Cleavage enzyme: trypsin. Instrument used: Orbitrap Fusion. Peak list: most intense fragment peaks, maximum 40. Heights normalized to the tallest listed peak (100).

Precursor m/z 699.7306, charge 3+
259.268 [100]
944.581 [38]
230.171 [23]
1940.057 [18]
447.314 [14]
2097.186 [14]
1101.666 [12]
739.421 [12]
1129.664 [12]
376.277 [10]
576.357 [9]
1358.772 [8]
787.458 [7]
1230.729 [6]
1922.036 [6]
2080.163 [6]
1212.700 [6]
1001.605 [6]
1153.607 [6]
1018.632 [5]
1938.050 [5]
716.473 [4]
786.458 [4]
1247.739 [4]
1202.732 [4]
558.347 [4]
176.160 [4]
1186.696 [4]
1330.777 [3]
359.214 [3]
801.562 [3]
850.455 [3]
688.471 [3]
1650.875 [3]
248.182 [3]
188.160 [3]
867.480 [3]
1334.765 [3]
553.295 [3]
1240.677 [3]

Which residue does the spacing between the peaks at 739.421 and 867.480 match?
The spacing comes out at 128.059. That corresponds to glutamine (Q), residue mass 128.059.

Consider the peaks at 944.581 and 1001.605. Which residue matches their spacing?
A difference of 57.024 is observed; it matches glycine (G), residue mass 57.021.

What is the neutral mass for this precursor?
First m/z − 1.00728, then × 3: 2096.170 Da.

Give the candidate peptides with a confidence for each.
1) [+229.1629]-EK[+229.1629]LDGQTQYEAK[+229.1629]: almost certain, 99%

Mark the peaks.
376.277 (y1), 447.314 (y2), 576.357 (y3), 739.421 (y4), 867.480 (y5), 1153.607 (y8), 359.214 (b1), 716.473 (b2), 944.581 (b4), 1001.605 (b5), 1129.664 (b6), 1358.772 (b8), 1650.875 (b10), 558.347 (y3-H2O), 850.455 (y5-NH3), 1212.700 (b7-H2O), 688.471 (a2), 801.562 (a3), 1101.666 (a6), 1330.777 (a8), 2097.186 (p), 230.171 (cleaved tag)

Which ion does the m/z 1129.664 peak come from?
That's b6 at m/z 1129.664, in other words the first 6 residues (EKLDGQ), charge 1+.

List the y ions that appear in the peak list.
y1, y2, y3, y4, y5 and y8.

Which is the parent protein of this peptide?
Cell shape-determining protein MreC (mreC, Q01466), residues 77 to 88.

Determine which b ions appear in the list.
b1, b2, b4, b5, b6, b8 and b10.